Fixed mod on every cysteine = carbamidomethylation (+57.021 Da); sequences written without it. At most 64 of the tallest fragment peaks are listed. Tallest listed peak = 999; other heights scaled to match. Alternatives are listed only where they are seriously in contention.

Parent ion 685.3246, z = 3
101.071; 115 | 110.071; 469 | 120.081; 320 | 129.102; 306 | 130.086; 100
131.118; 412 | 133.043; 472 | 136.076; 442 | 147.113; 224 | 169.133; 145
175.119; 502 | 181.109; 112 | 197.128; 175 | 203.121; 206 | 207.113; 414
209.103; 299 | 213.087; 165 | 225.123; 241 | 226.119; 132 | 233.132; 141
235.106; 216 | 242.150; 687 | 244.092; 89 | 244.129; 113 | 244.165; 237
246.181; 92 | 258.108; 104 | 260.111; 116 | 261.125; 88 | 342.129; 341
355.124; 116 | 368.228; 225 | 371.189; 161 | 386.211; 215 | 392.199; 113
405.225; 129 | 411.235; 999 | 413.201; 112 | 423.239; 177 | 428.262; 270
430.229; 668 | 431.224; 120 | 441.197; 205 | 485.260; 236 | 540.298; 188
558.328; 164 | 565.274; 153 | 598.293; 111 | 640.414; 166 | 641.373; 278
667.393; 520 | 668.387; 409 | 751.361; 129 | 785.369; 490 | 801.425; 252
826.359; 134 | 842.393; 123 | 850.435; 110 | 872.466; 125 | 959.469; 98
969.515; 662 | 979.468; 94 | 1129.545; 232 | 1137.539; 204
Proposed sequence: IQENPDEVCPAGWKPGEK
Estimated probability: 99%
Could also be: none close
PTMs: only the fixed ones
Molecular formula: C89H136N24O30S
Error: -2.7 ppm
Matched intensity: 40%
Backbone bonds with an ion: 11 of 17
Neutral mass: 2052.952 Da
Peaks accounted for: [(101.071, "immonium Q"), (129.102, "y(1)-H2O"), (130.086, "y(1)-NH3"), (133.043, "immonium C(cam)"), (147.113, "y(1)"), (225.123, "b(2)-NH3"), (226.119, "PAG internal"), (242.150, "b(2)"), (342.129, "PDE internal"), (371.189, "b(3)"), (413.201, "y(4)-NH3"), (430.229, "y(4)"), (441.197, "PDEV internal"), (485.260, "y(9)^2+"), (558.328, "y(5)"), (565.274, "y(10)^2+"), (785.369, "y(14)^2+"), (801.425, "y(7)"), (826.359, "b(7)"), (842.393, "y(15)^2+"), (872.466, "y(8)"), (969.515, "y(9)"), (1129.545, "y(10)")]

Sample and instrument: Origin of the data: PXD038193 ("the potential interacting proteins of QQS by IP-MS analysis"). Sample species: Arabidopsis thaliana. Experimental condition: material: anthers; time: flower stage 12-15; genotype: wild type; extract: anti-FLAG immunoprecipitation. Protease used: trypsin. Instrument and fragmentation method: LTQ, HCD.